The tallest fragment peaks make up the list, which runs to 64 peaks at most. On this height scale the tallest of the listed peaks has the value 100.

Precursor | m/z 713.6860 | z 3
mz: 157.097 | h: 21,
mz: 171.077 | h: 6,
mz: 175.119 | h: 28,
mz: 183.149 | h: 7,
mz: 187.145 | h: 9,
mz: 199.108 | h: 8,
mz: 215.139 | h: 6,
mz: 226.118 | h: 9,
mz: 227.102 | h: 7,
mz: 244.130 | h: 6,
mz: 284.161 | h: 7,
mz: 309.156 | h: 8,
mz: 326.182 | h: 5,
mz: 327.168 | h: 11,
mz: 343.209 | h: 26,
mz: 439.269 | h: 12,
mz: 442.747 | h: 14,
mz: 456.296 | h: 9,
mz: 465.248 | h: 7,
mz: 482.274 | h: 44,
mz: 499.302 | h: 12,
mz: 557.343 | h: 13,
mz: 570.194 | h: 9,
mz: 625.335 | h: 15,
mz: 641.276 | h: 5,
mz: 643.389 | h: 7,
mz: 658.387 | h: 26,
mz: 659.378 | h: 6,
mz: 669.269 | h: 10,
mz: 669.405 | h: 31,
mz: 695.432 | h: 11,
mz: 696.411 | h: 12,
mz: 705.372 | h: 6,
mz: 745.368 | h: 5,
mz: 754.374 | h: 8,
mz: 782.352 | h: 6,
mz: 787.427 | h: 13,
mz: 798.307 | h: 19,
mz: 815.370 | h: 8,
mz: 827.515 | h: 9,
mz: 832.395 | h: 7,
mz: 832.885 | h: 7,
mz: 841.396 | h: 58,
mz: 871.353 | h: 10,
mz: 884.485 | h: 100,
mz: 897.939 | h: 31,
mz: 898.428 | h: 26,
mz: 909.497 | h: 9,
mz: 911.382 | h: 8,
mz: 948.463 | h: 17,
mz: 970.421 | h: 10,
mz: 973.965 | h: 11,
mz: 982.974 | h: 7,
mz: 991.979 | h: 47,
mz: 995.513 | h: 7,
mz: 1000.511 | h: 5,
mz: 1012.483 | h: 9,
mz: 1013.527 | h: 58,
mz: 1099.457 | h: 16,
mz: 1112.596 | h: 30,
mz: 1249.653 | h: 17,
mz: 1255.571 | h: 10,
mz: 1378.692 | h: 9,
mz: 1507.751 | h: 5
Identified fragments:
| m/z | ion |
|---|---|
| 157.10 | b2 |
| 175.12 | y1 |
| 187.15 | internal TL-28 |
| 199.11 | internal EP-28 |
| 215.14 | internal TL |
| 226.12 | b3-18 |
| 227.10 | internal EP |
| 244.13 | b3 |
| 326.18 | y3-17 |
| 327.17 | b4-18 |
| 343.21 | y3 |
| 439.27 | y4-17 |
| 442.75 | y8^2 |
| 456.30 | y4 |
| 557.34 | y5 |
| 625.34 | y11^2 |
| 658.39 | y6 |
| 745.37 | y13-18^2 |
| 754.37 | y13^2 |
| 787.43 | y7 |
| 832.40 | y14-18^2 |
| 832.89 | y14-17^2 |
| 841.40 | y14^2 |
| 884.49 | y8 |
| 897.94 | y15^2 |
| 948.46 | y16^2 |
| 973.97 | b18-18^2 |
| 982.97 | b18^2 |
| 991.98 | y17^2 |
| 995.51 | y9-18 |
| 1013.53 | y9 |
| 1112.60 | y10 |
| 1249.65 | y11 |
| 1255.57 | b11 |
| 1378.69 | y12 |
| 1507.75 | y13 |
Peptide call: GVSTLC(+71.04)EEHVEPETTLPAR
Probability: 0.90
Formula: C90H147N25O33S | Calculated monoisotopic mass: 2138.0314 Da | Mass error: +2.2 ppm | Matched intensity: 68% | Cleavages seen: 16 of 18 | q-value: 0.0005 | From protein: Lysine-rich nucleolar protein 1 (KNOP1, Q1ED39) | Protein's organism: Homo sapiens | Observed mass: 2138.036 Da | Residues the ladder does not order: G1-V2, P17-A18

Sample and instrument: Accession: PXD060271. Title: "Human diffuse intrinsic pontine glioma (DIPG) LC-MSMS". Biological source: Homo sapiens. Whole cell lysates pulled down with anti-Flag affinity gel; eluates run on SDS-PAGE, Coomassie-stained, all bands excised and in-gel digested; LC-MS/MS on Q Exactive HF; proteins searched against human UniProt at 1% FDR. Sample conditions: material: cells; extract: anti-Flag immunoprecipitation. Digested with trypsin. Fragmentation: HCD; instrument: Q Exactive HF.